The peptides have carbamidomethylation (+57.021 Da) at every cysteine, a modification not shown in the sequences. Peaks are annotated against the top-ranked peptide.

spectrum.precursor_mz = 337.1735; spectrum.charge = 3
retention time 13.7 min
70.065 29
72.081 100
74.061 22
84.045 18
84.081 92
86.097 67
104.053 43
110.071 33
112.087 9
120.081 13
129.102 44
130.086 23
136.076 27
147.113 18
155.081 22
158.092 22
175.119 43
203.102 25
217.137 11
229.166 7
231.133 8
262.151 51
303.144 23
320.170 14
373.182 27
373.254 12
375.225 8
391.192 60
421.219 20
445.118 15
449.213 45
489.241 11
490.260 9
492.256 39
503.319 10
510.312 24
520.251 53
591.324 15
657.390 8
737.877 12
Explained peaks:
- 72.081: V immonium
- 84.045: E-H2O immonium
- 112.087: R-NH3 immonium
- 136.076: Y immonium
- 158.092: y1-NH3
- 175.119: y1
- 262.151: y2
- 303.144: b2-NH3
- 320.170: b2
- 373.182: y3-H2O
- 391.192: y3
- 421.219: a3
- 449.213: b3
- 490.260: y4
- 492.256: a4
- 520.251: b4
Peptide call: YREAVESR [near certain, 99%]
Mods: none | Elemental formula: C42H68N14O15 | Precursor mass error: -0.2 ppm | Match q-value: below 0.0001 | Precursor neutral mass: 1008.499 Da | Residues whose order the peaks leave open: Y1-R2

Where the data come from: Sampled organism(s): Schistosoma mansoni. Protein cleavage by trypsin.